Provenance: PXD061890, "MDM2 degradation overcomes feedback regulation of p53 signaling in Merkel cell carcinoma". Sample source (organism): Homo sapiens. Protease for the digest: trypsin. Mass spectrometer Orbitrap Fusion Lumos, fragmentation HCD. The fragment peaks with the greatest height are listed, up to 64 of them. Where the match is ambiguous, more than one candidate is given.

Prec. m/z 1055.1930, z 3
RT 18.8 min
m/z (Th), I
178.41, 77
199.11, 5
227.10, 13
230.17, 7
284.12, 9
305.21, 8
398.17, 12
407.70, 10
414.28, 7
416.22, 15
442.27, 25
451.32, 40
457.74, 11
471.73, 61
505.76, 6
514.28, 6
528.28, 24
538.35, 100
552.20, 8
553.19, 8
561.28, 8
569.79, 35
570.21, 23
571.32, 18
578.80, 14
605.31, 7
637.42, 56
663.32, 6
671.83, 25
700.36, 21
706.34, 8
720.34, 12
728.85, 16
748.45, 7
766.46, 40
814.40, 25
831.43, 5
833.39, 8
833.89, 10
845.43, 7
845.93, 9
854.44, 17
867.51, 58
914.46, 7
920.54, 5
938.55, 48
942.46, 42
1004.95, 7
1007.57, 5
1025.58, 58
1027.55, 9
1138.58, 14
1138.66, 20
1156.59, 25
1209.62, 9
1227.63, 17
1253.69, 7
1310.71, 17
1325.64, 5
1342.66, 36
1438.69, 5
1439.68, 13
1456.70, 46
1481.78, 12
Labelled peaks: {"y_1 +K(tmtpro)": 451.32, "y_2 +S": 538.35, "y_3 +V": 637.42, "y_4 +E": 766.46, "y_5 +T": 867.51, "y_6 +A": 938.55, "y_7 +S": 1025.58, "y_8 +L": 1138.66, "y_9 +D": 1253.69, "y_10 +G": 1310.71, "y_12 +GN": 1481.78, "y_14++ +PE": 854.44, "b_1 +(tmtpro)-H": 442.27, "b_2 +E": 571.32, "b_3 +E": 700.36, "b_4 +N": 814.40, "b_4++": 407.70, "b_5 +Q": 942.46, "b_5++": 471.73, "b_6++ +L": 528.28, "b_7 +T": 1156.59, "b_7++": 578.80, "b_8 +A": 1227.63, "b_9 +D": 1342.66, "b_9++": 671.83, "b_10 +N": 1456.70, "b_10++": 728.85, "y_4-H2O": 748.45, "y_6-H2O": 920.54, "y_7-H2O": 1007.57, "y_14-H2O++": 845.43, "y_14-NH3++": 845.93, "b_7-H2O": 1138.58, "b_7-H2O++": 569.79, "b_8-H2O": 1209.62, "b_8-H2O++": 605.31, "b_9-NH3": 1325.64, "b_9-NH3++": 663.32, "b_10-H2O": 1438.69, "b_10-NH3": 1439.68, "b_10-NH3++": 720.34, "b_12-NH3++": 833.39, "b_16-NH3++": 1004.95, "a_1": 414.28, "a_5": 914.46, "internal-PE-CO": 199.11, "internal-PE": 227.10, "internal-PEG": 284.12, "internal-ADNP": 398.17, "internal-PEGNGD": 570.21, "intact tag": 305.21, "b_12-NH3++ 13C": 833.89}
Match: (tmtpro)-HEENQLTADNPEGNGDLSATEVSK(tmtpro)
ID confidence: confident, 99%
Alternative assignments: none close
Mods: a TMTpro tag on the N-terminus and a TMTpro tag on K24; Elemental formula: C119[13C]14H213N33[15N]4O51; Precursor error: +0.3 ppm; Share of listed intensity explained: 87%; Bond coverage: 21 of 23; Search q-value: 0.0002; From protein: Biorientation of chromosomes in cell division protein 1-like 1 (BOD1L1, Q8NFC6); Protein positions: 2347-2370; Taxon: Homo sapiens